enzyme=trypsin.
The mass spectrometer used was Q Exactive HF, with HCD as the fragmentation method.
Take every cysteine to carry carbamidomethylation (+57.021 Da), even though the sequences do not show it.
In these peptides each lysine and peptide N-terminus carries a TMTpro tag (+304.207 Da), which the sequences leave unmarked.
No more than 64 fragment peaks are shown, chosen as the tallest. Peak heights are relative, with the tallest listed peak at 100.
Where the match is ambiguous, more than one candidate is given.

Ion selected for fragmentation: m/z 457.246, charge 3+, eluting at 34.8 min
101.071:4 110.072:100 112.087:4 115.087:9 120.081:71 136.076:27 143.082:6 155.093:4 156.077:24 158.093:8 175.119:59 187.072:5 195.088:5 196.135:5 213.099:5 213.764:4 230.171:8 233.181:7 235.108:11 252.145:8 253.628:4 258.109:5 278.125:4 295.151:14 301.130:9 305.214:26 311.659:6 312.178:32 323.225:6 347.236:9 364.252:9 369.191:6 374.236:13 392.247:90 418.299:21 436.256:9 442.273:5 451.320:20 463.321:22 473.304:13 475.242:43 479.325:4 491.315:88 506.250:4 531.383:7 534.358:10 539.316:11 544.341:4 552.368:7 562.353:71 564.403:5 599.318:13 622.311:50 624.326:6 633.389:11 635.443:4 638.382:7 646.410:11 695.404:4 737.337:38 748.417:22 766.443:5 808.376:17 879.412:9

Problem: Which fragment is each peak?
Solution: [(110.072, "H immonium"), (112.087, "R-NH3 immonium"), (115.087, "internal AA-CO"), (120.081, "F immonium"), (136.076, "Y immonium"), (143.082, "internal AA"), (158.093, "y(1)-NH3"), (175.119, "y(1)"), (187.072, "internal AD"), (258.109, "internal AAD"), (295.151, "y(2)-NH3"), (301.130, "internal YH"), (305.214, "tag ion"), (311.659, "y(4)^2+"), (312.178, "y(2)"), (364.252, "a(1)"), (392.247, "b(1)"), (463.321, "a(2)"), (473.304, "b(2)-H2O"), (475.242, "y(3)"), (491.315, "b(2)"), (534.358, "a(3)"), (544.341, "b(3)-H2O"), (562.353, "b(3)"), (622.311, "y(4)"), (633.389, "b(4)"), (737.337, "y(5)"), (748.417, "b(5)"), (808.376, "y(6)"), (879.412, "y(7)")]

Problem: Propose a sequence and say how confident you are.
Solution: SVAADFYHR
Confidence: near certain, 99%